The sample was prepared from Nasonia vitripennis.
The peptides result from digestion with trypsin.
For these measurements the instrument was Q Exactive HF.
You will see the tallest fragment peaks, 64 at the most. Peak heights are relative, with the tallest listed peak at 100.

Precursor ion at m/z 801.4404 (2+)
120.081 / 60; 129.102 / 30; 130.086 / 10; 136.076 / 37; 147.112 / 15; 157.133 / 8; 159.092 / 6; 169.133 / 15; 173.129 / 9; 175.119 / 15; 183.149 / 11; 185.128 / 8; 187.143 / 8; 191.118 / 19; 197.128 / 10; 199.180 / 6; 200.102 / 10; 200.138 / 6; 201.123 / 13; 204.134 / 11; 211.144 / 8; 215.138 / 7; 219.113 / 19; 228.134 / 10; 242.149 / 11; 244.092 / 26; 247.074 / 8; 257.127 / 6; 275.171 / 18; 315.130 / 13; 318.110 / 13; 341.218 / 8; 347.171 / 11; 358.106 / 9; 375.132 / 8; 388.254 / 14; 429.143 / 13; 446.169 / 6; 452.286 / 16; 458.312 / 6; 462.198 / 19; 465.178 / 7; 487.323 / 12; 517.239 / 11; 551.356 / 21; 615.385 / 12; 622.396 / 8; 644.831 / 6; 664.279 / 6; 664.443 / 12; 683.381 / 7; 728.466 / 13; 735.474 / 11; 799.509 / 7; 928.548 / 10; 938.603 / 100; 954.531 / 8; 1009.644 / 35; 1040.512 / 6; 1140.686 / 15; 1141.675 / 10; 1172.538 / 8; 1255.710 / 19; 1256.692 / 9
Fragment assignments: 120.081 -> Imm-F | 129.102 -> y1-H2O | 130.086 -> y1-NH3 | 147.112 -> y1 | 157.133 -> internal IA-CO | 183.149 -> internal PI-CO | 185.128 -> internal IA | 191.118 -> a2 | 200.102 -> internal AQ | 200.138 -> internal QV-CO | 204.134 -> y2 | 211.144 -> internal PI | 219.113 -> b2 | 228.134 -> internal QV | 242.149 -> internal LQ | 244.092 -> internal QD | 247.074 -> internal DM | 275.171 -> y3 | 315.130 -> internal AQD | 318.110 -> internal DMA | 341.218 -> internal LQV | 347.171 -> b3 | 375.132 -> internal QDM | 388.254 -> y4 | 446.169 -> internal AQDM | 452.286 -> internal PILQ | 462.198 -> b4 | 487.323 -> y5 | 551.356 -> internal PILQV | 615.385 -> y6 | 664.279 -> b6 | 664.443 -> internal PILQVI | 683.381 -> y13-H2O++ | 728.466 -> y7 | 938.603 -> y9 | 1009.644 -> y10 | 1140.686 -> y11 | 1255.710 -> y12
Potential peptides:
- FAQDMAPILQVIAGK (almost certain)
Modified residues: none
Molecular formula: C73H120N18O20S
Calculated mass: 1600.8647 Da
Precursor error: +1.0 ppm
Cleavages seen: 12 of 14
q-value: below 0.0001
Source protein: Amidase domain-containing protein (100117731, A0A7M7TC23)
Residues: 330-344
Precursor neutral mass: 1600.866 Da